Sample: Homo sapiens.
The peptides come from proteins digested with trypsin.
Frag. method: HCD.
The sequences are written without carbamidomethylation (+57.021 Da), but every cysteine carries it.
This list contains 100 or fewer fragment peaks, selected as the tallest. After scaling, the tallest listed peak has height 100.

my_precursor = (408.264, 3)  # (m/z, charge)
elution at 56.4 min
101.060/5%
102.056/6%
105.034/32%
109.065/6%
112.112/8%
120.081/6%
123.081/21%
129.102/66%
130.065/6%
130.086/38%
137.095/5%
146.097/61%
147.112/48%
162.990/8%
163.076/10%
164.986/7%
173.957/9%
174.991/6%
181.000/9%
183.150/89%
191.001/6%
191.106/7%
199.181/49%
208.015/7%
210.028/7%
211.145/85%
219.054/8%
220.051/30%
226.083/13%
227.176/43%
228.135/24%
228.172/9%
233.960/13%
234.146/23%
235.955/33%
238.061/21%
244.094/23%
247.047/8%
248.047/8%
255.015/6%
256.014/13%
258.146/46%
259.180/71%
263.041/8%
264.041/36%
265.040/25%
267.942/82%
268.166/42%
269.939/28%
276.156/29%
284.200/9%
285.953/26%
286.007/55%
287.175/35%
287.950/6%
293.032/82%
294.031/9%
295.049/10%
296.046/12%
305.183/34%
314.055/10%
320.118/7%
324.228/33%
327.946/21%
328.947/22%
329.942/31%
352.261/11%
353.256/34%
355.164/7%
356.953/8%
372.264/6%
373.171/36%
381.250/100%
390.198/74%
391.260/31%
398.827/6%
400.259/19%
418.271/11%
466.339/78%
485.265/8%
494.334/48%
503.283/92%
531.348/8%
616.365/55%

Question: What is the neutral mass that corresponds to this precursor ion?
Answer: The calculation (m/z − 1.00728) × 3 returns 1221.770 Da.

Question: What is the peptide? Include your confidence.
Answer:
1. PLLGLILLNEK - 99%

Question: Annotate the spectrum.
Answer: [(147.11, "y1"), (276.16, "y2"), (390.20, "y3"), (503.28, "y4"), (616.37, "y5"), (211.15, "b2"), (324.23, "b3"), (381.25, "b4"), (494.33, "b5"), (129.10, "y1-H2O"), (130.09, "y1-NH3"), (258.15, "y2-H2O"), (373.17, "y3-NH3"), (183.15, "a2"), (353.26, "a4"), (466.34, "a5"), (102.06, "imm(E)")]